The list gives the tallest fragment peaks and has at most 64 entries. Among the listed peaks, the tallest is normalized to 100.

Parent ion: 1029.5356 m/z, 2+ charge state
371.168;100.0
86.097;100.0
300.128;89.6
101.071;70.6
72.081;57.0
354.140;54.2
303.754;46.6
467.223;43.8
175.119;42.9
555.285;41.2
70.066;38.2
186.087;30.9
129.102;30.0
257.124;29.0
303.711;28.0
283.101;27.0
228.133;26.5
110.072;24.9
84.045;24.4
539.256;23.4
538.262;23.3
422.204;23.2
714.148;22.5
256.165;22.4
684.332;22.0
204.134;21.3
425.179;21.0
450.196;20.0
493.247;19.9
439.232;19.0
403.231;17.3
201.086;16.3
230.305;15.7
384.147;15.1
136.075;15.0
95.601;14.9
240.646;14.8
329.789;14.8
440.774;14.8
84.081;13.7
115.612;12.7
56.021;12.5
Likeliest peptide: NGQALAEVSVPFGAVNLSER
How sure: strong, 90%
Modifications: none; Chemical formula: C89H144N26O30; Precursor mass error: +1.2 ppm; Backbone bonds with an ion: 5 of 19; Measured neutral mass: 2057.057 Da; Residues the ladder does not order: N1-Q3, L5-A6, V8-E19
Fragment annotation:
ion	m/z
y1	175.119
b3	300.128
b4	371.168
b6	555.285
b7	684.332
b3-NH3	283.101
b4-NH3	354.140
b5-NH3	467.223
b6-NH3	538.262
internal GQ	186.087
internal AE	201.086
internal NL	228.133
internal ALA	256.165
internal GQA	257.124
Imm-P	70.066
Imm-V	72.081
Imm-E-H2O	84.045
Imm-L/I	86.097
Imm-Q	101.071

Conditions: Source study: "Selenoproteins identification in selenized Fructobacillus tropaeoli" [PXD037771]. The sample was sourced from Fructobacillus tropaeoli. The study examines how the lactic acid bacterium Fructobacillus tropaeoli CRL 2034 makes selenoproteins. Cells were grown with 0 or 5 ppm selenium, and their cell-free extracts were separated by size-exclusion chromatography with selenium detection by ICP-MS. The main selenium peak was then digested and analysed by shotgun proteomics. Sample details: strain: CRL 2034; material: cell-free extract; medium: MRSf; time: 24 h growth; extract: size-exclusion chromatography selenium peak fraction, trypsin digest. The digest was prepared with trypsin. Setup: Q Exactive HF, HCD.